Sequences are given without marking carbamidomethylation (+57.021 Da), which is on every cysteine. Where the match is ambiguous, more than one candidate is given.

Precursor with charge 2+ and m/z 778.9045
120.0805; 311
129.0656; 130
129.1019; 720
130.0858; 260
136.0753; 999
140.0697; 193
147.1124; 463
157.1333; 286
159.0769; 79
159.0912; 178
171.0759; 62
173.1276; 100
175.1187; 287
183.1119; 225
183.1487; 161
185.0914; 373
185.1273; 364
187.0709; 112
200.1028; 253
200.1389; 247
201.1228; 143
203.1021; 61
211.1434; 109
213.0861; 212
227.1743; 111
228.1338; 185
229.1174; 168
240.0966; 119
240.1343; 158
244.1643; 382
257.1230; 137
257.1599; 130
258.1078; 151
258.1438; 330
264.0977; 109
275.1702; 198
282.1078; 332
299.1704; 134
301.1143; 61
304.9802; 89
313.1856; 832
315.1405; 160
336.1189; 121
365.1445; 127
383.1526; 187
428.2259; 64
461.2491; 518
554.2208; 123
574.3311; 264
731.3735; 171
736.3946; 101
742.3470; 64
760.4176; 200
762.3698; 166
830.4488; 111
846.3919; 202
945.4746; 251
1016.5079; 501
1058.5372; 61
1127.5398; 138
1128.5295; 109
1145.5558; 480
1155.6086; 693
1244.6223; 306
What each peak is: y1 at 147.1124, y2 at 275.1702, y3 at 461.2491, y4 at 574.3311, y6 at 830.4488, y8 at 1016.5079, y9 at 1145.5558, y10 at 1244.6223, b2 at 185.1273, b3 at 313.1856, y1-H2O at 129.1019, y1-NH3 at 130.0858, y2-H2O at 257.1599, y2-NH3 at 258.1438, y9-H2O at 1127.5398, y9-NH3 at 1128.5295, a2 at 157.1333, int. AQV at 299.1704, int. QLW at 428.2259, imm W at 159.0912
Peptide candidates:
- LAQVEGEQQLWQK	0.99
Monoisotopic mass: 1555.7995 Da; Mass error: -3.2 ppm; Share of listed intensity explained: 42%; Cleavages seen: 9 of 12; Protein's organism: Mus musculus; Measured neutral mass: 1555.794 Da

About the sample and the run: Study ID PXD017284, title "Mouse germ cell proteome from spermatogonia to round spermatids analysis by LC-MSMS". Species: Mus musculus. Recorded for this sample: material: male germ cells; fraction: fraction 1. The peptides result from digestion with trypsin. MS2 spectra: HCD, acquired on Q Exactive HF.